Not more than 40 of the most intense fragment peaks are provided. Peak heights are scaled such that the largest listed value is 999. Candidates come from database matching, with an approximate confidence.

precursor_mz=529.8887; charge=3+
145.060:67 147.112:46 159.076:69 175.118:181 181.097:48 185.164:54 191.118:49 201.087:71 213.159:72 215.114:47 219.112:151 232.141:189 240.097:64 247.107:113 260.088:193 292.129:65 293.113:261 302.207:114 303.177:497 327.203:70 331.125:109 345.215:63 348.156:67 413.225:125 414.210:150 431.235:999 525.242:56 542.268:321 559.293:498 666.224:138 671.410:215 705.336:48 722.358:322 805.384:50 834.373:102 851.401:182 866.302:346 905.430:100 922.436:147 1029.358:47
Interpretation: SGDAC[Cysteinyl]IAEYQQAGR (prob. 85%)
PTMs: cysteinylation on C5
Theoretical neutral mass: 1586.6453 Da
Matched intensity: 78%
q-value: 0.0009
Source protein: Bifunctional ligase/repressor BirA (birA, P06709)
Location: 103-116
Species: Escherichia coli
Residues the ladder does not order: S1-G2, C5-I6
Assignments:
145.060 67 b2
147.112 46 none
159.076 69 none
175.118 181 y1
181.097 48 none
185.164 54 none
191.118 49 none
201.087 71 int(AE)
213.159 72 none
215.114 47 y2-NH3
219.112 151 none
232.141 189 y2
240.097 64 none
247.107 113 none
260.088 193 b3
292.129 65 int(YQ)
293.113 261 int(EY)
302.207 114 none
303.177 497 y3
327.203 70 none
331.125 109 b4
345.215 63 none
348.156 67 none
413.225 125 y4-H2O
414.210 150 y4-NH3
431.235 999 y4
525.242 56 none
542.268 321 y5-NH3
559.293 498 y5
666.224 138 b6
671.410 215 none
705.336 48 y6-NH3
722.358 322 y6
805.384 50 none
834.373 102 y7-NH3
851.401 182 y7
866.302 346 b8
905.430 100 none
922.436 147 y8
1029.358 47 b9

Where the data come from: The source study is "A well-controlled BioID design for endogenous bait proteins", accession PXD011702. The biological source of the sample is Homo sapiens. Recorded for this sample: strain: HCT116; material: cells; treatment: doxorubicin and biotin; dose: doxorubicin 1 µM; biotin 50 µM; time: 24 h; medium: McCoy's 5A with dialyzed FBS; extract: streptavidin enrichment of biotinylated proteins. Proteins were digested with trypsin. MS instrument: Q Exactive. Fragment m/z values are singly charged equivalents where a charge could be assigned, and as recorded otherwise.